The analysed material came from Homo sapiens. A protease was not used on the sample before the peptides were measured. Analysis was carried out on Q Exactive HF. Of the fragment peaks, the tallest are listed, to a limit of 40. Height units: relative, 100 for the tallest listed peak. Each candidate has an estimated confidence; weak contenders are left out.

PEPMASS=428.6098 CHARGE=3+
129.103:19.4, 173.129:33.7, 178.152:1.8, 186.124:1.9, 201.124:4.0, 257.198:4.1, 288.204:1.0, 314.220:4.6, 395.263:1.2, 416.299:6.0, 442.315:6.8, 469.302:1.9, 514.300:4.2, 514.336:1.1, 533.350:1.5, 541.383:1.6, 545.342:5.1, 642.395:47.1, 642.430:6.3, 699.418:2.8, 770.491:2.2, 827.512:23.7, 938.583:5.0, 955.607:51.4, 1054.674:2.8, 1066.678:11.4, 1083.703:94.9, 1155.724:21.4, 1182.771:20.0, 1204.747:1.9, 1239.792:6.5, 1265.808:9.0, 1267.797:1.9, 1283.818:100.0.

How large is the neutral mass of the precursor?
Mass (neutral) 1282.808 Da, computed as (m/z − 1.00728) × 3.

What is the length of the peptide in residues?
Number of residues: 11.

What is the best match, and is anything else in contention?
TVKKGKPELRK - 99%

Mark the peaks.
129.103 → y1-H2O
173.129 → a2
186.124 → KG internal
201.124 → b2
257.198 → KK internal
314.220 → KKG internal
416.299 → y3
442.315 → KKGK internal
469.302 → y8-H2O(2+)
514.336 → b5
533.350 → y9-H2O(2+)
545.342 → y4
642.395 → y5
642.430 → b6
770.491 → y6
827.512 → y7
938.583 → y8-NH3
955.607 → y8
1066.678 → y9-NH3
1083.703 → y9
1182.771 → y10
1283.818 → parent